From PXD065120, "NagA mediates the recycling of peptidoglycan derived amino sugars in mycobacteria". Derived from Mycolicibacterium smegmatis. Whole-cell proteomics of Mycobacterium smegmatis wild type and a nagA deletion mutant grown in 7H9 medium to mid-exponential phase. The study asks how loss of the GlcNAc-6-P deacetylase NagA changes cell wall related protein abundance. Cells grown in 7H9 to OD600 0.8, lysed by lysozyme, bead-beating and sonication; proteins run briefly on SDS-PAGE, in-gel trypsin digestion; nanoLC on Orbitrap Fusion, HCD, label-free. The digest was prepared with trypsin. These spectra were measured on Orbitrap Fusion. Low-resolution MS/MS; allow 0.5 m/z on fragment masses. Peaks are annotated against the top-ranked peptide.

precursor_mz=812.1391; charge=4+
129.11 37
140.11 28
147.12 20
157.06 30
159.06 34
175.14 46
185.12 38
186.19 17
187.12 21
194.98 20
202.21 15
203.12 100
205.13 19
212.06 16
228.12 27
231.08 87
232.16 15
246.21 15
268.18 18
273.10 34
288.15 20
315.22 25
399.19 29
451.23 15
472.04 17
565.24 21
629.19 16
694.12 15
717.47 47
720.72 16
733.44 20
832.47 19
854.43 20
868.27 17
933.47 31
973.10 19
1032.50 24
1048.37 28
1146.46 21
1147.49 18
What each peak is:
175.14  y1
288.15  y2
451.23  y3
717.47  y5
832.47  y6
1032.50  y8
1146.46  y9
868.27  y21+++
973.10  y24+++
231.08  b2
157.06  y1-H2O
399.19  b4-H2O
203.12  a2
1147.49  y9 M+1
Peptide: TEVSVQYVDHNLLQTDEKNAEDHEYLR (good, 90%)
Modified residues: none
Formula: C139H213N39O51
Theoretical neutral mass: 3244.5273 Da
Precursor error: +0.0 ppm
Backbone bonds with an ion: 10 of 26
Protein match: Aconitate hydratase (MSMEI_1081, I7G321)
Taxon: Mycolicibacterium smegmatis
Neutral mass: 3244.527 Da
Order not fixed by the main ion series: T1-E2, S4-Q6, Y7-K18, A20-E21, H23-E24